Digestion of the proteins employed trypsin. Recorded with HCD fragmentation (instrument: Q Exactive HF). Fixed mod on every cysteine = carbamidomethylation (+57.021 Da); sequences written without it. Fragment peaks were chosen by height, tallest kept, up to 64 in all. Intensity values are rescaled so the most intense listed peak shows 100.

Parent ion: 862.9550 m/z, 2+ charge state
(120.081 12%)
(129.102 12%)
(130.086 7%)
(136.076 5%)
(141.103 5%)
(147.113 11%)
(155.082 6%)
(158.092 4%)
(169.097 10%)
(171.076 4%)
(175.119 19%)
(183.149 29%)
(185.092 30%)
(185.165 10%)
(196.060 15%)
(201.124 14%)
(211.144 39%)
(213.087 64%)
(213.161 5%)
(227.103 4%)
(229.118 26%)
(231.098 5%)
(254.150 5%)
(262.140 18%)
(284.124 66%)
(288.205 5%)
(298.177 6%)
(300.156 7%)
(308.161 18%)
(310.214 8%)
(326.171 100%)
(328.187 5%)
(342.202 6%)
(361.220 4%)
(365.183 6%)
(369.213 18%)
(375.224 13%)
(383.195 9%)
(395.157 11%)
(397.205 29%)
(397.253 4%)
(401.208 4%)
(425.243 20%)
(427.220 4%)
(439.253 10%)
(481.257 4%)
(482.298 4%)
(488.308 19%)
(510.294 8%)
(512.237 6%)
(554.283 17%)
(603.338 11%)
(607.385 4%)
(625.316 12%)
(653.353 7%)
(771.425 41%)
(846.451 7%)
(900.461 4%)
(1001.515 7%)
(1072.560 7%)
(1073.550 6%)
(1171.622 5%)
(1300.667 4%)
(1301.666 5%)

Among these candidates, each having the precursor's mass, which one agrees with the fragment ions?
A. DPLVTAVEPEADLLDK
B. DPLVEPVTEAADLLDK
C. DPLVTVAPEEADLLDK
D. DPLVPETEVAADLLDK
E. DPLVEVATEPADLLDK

Option E, DPLVEVATEPADLLDK. Matched b and y ions per candidate: 10 for A, 11 for B, 9 for C, 9 for D and 16 for E.

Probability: 99%
Labelled peaks:
  147.113 y1
  262.140 y2
  375.224 y3
  488.308 y4
  603.338 y5
  771.425 y7
  900.461 y8
  1001.515 y9
  1072.560 y10
  1171.622 y11
  1300.667 y12
  213.087 b2
  326.171 b3
  425.243 b4
  554.283 b5
  653.353 b6
  129.102 y1-H2O
  130.086 y1-NH3
  308.161 b3-H2O
  185.092 a2
  298.177 a3
  141.103 PA-CO internal
  169.097 PA internal
  183.149 PL-CO internal
  185.165 LV-CO internal
  201.124 VE-CO internal
  211.144 PL internal
  213.161 LV internal
  227.103 EP internal
  229.118 VE internal
  231.098 TE internal
  284.124 PAD internal
  300.156 EVA internal
  310.214 PLV internal
  328.187 VEV internal
  342.202 LVE internal
  397.205 PADL internal
  439.253 PLVE internal
  510.294 PADLL internal
  625.316 PADLLD internal
  1301.666 y12 13C